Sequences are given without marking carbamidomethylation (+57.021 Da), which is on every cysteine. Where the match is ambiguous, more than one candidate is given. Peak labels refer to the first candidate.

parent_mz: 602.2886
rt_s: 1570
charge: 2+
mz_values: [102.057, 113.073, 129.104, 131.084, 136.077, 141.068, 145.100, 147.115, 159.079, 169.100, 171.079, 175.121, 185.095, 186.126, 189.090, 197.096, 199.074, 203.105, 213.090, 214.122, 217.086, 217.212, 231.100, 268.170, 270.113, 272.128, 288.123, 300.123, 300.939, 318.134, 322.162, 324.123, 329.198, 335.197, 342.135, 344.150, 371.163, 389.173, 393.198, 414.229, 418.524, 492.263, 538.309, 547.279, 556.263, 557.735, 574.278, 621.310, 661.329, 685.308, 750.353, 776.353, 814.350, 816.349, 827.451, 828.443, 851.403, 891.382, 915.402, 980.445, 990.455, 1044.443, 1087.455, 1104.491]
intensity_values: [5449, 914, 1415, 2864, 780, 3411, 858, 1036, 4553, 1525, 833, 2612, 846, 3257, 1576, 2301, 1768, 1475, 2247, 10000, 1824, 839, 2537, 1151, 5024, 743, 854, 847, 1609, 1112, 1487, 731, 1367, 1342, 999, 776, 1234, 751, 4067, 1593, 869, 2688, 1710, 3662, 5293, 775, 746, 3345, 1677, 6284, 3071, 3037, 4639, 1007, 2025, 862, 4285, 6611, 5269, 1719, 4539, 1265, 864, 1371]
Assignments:
b2: 214.122
y8: 891.382
y9: 990.455
y5: 547.279
a2: 186.126
y7: 776.353
b2-NH3: 197.096
y6: 661.329
y6-H2O^2: 322.162
y1-H2O: 129.104
y10: 1104.491
y3: 335.197
y1: 147.115
Rank 1: VNVDDNPDTSK
Match probability: 0.99
Elemental formula: C48H78N14O22
Mass error: +17.5 ppm
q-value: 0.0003
Source protein: Thioredoxin (trxA, A0A1D2K295)
Observed mass: 1202.563 Da
Order not fixed by the main ion series: P7-D8, T9-S10
Probable co-eluting peptide: ASETEEYAM[+15.9949]R/2 at m/z 601.76, with b2 159.079, y1 175.121, b3 288.123, b4 389.173, y3 393.198, y4 556.263, y5 685.308, y6 814.350, y7 915.402, y8 1044.443

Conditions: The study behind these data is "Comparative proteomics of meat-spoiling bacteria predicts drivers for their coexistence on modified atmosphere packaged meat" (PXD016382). The protease here was trypsin. The fragmentation method was HCD, and the measurements were made on Q Exactive HF-X.